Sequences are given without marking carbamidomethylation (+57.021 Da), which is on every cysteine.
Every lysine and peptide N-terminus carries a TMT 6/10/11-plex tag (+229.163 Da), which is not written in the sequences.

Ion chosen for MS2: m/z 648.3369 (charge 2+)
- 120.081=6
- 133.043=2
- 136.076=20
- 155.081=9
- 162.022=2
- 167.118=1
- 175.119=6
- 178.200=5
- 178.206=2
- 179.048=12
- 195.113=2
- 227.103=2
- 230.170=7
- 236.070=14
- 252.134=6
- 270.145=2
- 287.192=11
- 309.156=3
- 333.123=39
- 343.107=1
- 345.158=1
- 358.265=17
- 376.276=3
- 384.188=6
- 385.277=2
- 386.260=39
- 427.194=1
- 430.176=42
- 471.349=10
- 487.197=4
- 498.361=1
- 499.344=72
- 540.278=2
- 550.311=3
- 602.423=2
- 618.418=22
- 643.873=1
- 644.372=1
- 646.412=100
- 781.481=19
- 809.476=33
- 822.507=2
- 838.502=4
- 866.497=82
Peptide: GVLFYGPPGC - 0.99
Modified residues: only the fixed ones | Elemental formula: C58[13C]4H91N12[15N]O15S | Precursor mass error: +0.7 ppm | Intensity explained: 93% | Protein match: Transitional endoplasmic reticulum ATPase (Vcp, Q01853) | Protein positions: 513-522 | Species: Mus musculus | Residues the ladder does not order: none
Ions assigned:
179.048,y1
236.070,y2
333.123,y3
430.176,y4
487.197,y5
287.192,b1
386.260,b2
499.344,b3
646.412,b4
809.476,b5
866.497,b6
358.265,a2
471.349,a3
618.418,a4
781.481,a5
838.502,a6
155.081,GP internal
167.118,PP-CO internal
195.113,PP internal
252.134,GPP internal
309.156,GPPG internal
120.081,imm F
133.043,imm C(cam)
136.076,imm Y
230.170,cleaved tag

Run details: This one is from Mus musculus. The sample: run type: fraction series; material: liver; genotype: Hlcs floxed; time: 24 h fasted; tmt mix: eGFP-injected control and iCre-injected Hlcs liver knockout; fraction: 10. The protein sample was treated with trypsin for digestion. Tandem mass spectra were obtained on Orbitrap Fusion Lumos by means of HCD fragmentation.